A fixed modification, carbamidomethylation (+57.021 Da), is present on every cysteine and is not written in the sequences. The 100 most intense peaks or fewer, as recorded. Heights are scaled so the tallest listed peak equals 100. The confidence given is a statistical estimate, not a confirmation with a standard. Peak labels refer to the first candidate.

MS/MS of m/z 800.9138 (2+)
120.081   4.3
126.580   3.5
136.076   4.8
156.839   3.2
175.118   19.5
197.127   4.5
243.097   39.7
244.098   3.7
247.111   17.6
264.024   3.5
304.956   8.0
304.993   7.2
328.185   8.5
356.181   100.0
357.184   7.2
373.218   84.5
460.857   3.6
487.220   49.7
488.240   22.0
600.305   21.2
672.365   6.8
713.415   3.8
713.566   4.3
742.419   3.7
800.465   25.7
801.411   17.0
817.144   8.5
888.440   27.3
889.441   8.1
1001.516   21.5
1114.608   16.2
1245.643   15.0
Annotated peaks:
175.118: y_1
243.097: b_2
244.098: b_2 isotope
328.185: a_3
356.181: b_3
357.184: b_3 isotope
373.218: y_3
487.220: b_4
488.240: y_4
600.305: b_5
672.365: y_6
888.440: y_8
889.441: y_8 isotope
1001.516: y_9
1114.608: y_10
1245.643: y_11
Call: (ac)-AELMLLSEIADPTR (99%)
Formula: C69H117N17O24S; Precursor error: -3.0 ppm; Matched intensity: 79%; Taxon: Mus musculus; Precursor neutral mass: 1599.813 Da; Residues whose order the peaks leave open: A1-E2, S7-E8, I9-A10, P12-T13

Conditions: This one is from Mus musculus. Protein digestion was performed with trypsin. Recorded with HCD fragmentation (instrument: Q Exactive HF).